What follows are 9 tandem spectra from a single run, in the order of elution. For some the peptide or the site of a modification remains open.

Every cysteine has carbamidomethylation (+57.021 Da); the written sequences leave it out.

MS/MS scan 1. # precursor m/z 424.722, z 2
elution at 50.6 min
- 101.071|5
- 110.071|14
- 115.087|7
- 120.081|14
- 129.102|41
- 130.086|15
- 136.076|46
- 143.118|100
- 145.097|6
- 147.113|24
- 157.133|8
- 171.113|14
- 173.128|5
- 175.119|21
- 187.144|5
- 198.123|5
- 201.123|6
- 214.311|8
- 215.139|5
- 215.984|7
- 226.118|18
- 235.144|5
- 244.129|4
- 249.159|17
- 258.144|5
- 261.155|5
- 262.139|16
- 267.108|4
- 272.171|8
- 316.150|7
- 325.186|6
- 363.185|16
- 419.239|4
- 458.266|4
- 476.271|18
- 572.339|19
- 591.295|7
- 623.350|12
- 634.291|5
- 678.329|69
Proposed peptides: unknown

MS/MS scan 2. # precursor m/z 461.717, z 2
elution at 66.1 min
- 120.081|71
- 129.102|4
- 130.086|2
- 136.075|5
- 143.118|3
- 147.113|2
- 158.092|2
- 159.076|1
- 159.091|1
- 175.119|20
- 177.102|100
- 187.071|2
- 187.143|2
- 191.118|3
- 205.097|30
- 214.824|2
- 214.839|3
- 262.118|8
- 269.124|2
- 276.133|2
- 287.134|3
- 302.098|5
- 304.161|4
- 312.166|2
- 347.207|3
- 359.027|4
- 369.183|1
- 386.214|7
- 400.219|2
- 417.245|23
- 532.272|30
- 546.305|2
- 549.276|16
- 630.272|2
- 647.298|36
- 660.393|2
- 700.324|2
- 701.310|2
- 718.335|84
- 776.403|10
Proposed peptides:
1. GFADDLER (0.95)
Peak annotations: 120.081 = imm F, 158.092 = y1-NH3+, 159.076 = AD-CO internal, 175.119 = y1+, 177.102 = a2+, 187.071 = AD internal, 205.097 = b2+, 276.133 = b3+, 287.134 = y2-NH3+, 302.098 = ADD internal, 304.161 = y2+, 400.219 = y3-NH3+, 417.245 = y3+, 532.272 = y4+, 630.272 = y5-NH3+, 647.298 = y5+, 700.324 = y6-H2O+, 701.310 = y6-NH3+, 718.335 = y6+

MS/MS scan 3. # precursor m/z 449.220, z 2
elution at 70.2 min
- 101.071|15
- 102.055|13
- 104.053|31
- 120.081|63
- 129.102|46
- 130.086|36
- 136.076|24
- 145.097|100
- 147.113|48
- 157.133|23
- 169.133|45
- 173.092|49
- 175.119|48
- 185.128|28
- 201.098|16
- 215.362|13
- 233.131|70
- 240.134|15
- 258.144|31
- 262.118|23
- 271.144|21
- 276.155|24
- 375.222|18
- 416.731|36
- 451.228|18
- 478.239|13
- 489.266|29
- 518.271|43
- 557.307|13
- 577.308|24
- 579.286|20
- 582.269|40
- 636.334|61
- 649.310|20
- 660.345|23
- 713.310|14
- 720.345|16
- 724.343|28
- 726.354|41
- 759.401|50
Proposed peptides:
1. LAMPM(ox)YR (0.50)
2. anything else (0.50)
Peak annotations: 104.053 = imm M, 136.076 = imm Y, 157.133 = a2+, 175.119 = y1+, 185.128 = b2+, 518.271 = y4-CH4SO+, 582.269 = y4+, 649.310 = y5-CH4SO+, 713.310 = y5+, 720.345 = y6-CH4SO+

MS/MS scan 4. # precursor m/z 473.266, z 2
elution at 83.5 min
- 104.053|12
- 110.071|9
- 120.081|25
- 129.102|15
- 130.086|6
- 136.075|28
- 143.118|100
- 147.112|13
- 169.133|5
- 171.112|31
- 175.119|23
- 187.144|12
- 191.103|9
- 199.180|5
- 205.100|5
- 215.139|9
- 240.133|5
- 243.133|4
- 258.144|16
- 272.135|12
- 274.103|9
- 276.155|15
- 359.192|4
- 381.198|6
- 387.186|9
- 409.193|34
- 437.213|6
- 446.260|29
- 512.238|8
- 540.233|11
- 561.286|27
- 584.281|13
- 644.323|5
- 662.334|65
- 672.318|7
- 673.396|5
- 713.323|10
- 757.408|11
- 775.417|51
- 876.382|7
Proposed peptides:
1. GLLTDGLEK (0.98)
Peak annotations: 129.102 = y1-H2O+, 130.086 = y1-NH3+, 143.118 = a2+, 147.112 = y1+, 171.112 = b2+, 187.144 = LT-CO internal, 215.139 = LT internal, 243.133 = LE internal, 258.144 = y2-H2O+, 274.103 = TDG internal, 276.155 = y2+, 387.186 = LTDG internal, 446.260 = y4+, 561.286 = y5+, 644.323 = y6-H2O+, 662.334 = y6+, 757.408 = y7-H2O+, 775.417 = y7+

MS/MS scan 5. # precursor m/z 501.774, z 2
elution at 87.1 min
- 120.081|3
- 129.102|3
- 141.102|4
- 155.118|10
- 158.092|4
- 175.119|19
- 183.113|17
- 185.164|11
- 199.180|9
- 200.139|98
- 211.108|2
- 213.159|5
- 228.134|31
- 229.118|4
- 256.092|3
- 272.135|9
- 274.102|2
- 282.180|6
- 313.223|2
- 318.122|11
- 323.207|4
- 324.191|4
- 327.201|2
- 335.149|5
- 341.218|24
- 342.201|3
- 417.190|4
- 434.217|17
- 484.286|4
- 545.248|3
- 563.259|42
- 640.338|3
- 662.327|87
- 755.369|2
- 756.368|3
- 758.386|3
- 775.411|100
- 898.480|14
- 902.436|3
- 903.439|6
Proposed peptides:
1. NLLVEVCR (0.95)
Peak annotations: 158.092 = y1-NH3+, 175.119 = y1+, 185.164 = LV-CO internal, 200.139 = a2+, 211.108 = b2-NH3+, 213.159 = LV internal, 228.134 = b2+, 229.118 = VE internal, 313.223 = a3+, 318.122 = y2-NH3+, 323.207 = b3-H2O+, 324.191 = b3-NH3+, 335.149 = y2+, 341.218 = b3+, 342.201 = LVE internal, 417.190 = y3-NH3+, 434.217 = y3+, 545.248 = y4-H2O+, 563.259 = y4+, 662.327 = y5+, 758.386 = y6-NH3+, 775.411 = y6+

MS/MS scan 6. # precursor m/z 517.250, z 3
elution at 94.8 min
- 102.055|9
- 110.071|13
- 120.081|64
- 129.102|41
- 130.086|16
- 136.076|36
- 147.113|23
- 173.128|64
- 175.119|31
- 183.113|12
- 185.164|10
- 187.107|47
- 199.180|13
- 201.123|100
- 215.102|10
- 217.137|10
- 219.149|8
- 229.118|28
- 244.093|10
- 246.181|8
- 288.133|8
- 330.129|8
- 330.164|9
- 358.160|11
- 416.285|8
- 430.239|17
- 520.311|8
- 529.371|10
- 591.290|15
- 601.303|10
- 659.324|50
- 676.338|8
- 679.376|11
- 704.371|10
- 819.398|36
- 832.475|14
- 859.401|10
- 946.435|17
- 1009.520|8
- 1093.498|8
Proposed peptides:
1. DLEVFSAEPSHYR (0.85)
2. anything else (0.15)
Peak annotations: 102.055 = imm E, 110.071 = imm H, 120.081 = imm F, 136.076 = imm Y, 175.119 = y1+, 201.123 = a2+, 229.118 = b2+, 330.164 = y5++, 358.160 = b3+, 659.324 = y5+, 859.401 = y7+, 946.435 = y8+, 1093.498 = y9+

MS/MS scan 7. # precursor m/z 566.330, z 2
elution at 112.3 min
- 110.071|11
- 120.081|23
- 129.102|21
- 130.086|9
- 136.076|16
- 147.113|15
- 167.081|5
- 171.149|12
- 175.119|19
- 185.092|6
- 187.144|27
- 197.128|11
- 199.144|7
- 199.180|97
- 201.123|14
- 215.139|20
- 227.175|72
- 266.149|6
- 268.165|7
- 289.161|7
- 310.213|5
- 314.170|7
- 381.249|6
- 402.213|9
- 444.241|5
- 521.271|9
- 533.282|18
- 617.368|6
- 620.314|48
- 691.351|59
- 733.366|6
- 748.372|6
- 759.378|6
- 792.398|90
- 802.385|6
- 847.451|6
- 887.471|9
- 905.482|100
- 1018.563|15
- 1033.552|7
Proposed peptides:
1. ILLTASGGPFR (0.99)
Peak annotations: 120.081 = imm F, 175.119 = y1+, 187.144 = LT-CO internal, 197.128 = LT-H2O internal, 199.180 = a2+, 215.139 = LT internal, 227.175 = b2+, 402.213 = y3-NH3+, 444.241 = y9-H2O++, 533.282 = y5+, 620.314 = y6+, 691.351 = y7+, 792.398 = y8+, 887.471 = y9-H2O+, 905.482 = y9+, 1018.563 = y10+

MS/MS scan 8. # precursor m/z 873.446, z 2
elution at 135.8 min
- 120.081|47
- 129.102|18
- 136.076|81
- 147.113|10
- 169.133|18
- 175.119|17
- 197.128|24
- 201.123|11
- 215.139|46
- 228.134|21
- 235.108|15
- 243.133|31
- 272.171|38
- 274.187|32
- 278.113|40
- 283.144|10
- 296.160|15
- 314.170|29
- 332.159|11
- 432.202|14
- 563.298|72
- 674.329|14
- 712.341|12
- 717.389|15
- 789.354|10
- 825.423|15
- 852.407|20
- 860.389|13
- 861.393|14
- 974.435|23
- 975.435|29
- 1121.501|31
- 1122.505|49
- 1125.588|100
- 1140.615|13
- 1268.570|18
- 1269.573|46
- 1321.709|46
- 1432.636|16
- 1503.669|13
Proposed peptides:
1. GGYFPVPPVDSLNDLR (0.80)
2. anything else (0.20)
Peak annotations: 120.081 = imm F, 136.076 = imm Y, 175.119 = y1+, 278.113 = b3+, 563.298 = y10++, 717.389 = y6+, 1125.588 = y10+, 1321.709 = y12+

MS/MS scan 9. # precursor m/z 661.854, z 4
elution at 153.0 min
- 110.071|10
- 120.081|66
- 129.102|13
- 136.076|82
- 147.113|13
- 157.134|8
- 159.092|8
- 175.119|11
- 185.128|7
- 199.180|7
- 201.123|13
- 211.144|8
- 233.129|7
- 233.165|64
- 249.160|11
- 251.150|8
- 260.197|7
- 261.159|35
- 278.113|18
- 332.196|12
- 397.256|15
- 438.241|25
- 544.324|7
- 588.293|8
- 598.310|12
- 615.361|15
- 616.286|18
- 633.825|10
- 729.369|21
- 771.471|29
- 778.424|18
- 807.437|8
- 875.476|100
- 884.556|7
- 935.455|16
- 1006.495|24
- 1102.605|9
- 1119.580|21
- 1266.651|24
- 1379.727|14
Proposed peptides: no peptide assigned

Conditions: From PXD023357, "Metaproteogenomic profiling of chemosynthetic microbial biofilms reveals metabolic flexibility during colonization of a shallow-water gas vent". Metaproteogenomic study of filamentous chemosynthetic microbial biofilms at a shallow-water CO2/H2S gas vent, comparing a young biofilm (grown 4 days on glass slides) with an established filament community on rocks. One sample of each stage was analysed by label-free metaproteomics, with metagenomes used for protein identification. Recorded for this sample: organism: microbial mat metagenome (Epsilon- and Gammaproteobacteria); material: filamentous microbial biofilm; setting: shallow-water marine gas vent, about 3 m depth; extract: total protein, Laemmli buffer and urea, in-gel trypsin digest; method: label-free nanoLC-MS/MS, C18, Q Exactive HF, data-dependent acquisition. The peptides come from proteins digested with trypsin.